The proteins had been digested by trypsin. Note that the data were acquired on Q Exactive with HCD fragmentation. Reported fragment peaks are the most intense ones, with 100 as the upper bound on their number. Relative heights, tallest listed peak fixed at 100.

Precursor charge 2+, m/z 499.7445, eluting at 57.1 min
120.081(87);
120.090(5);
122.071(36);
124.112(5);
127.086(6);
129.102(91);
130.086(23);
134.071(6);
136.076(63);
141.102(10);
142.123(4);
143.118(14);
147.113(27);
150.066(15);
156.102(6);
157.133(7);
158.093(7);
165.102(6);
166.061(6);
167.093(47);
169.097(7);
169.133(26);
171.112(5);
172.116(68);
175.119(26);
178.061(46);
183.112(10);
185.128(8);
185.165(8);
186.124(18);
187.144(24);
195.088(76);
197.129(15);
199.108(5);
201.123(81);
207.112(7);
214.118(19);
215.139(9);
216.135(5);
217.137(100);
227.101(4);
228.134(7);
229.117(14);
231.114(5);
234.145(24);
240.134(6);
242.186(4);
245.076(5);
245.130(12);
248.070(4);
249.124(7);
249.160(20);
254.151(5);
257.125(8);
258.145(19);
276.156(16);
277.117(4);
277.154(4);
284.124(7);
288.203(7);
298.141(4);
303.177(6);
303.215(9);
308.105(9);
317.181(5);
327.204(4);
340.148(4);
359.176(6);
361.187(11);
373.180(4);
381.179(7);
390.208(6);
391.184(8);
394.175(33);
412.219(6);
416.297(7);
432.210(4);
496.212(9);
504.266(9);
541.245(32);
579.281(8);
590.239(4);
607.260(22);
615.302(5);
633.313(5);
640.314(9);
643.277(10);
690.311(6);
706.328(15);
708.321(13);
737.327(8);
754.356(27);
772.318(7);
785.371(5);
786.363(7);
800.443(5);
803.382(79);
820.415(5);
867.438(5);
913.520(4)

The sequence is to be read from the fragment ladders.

Precursor m/z 499.7445, charge 2+, neutral mass 997.474 Da.

y ladder as read from the C-terminus, with water plus a proton (19.018) as the base:
y1 147.113: +128.095 = K
y2 234.145: +87.032 = S
y3 394.175: +160.030 = C(+57.02)
y4 541.245: +147.070 = F
y5 640.314: +99.069 = V
y6 754.356: +114.042 = N
y7 867.438: +113.082 = L/I
MH+ - last y ion: 131.04 = M

b series, N-terminal residue first, counted from a proton (1.007):
b2 245.130: +244.123 = maybe F + P, or L/I + M; order not shown
b3 359.176: +114.046 = N

Result: MINVFC[Carbamidomethyl]SK, 997.473 Da (calculated). Caveat: nothing in these steps tells L from I.

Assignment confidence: almost certain, 99%
Peak labels: 217.137 [a2], 129.102 [y1-H2O], 120.081 [immonium F], 394.175 [y3], 541.245 [y4], 754.356 [y6], 147.113 [y1], 234.145 [y2], 130.086 [y1-NH3], 245.130 [b2], 361.187 [int NVF], 640.314 [y5], 737.327 [y6-NH3], 359.176 [b3], 216.135 [y2-H2O], 867.438 [y7], 327.204 [int INV]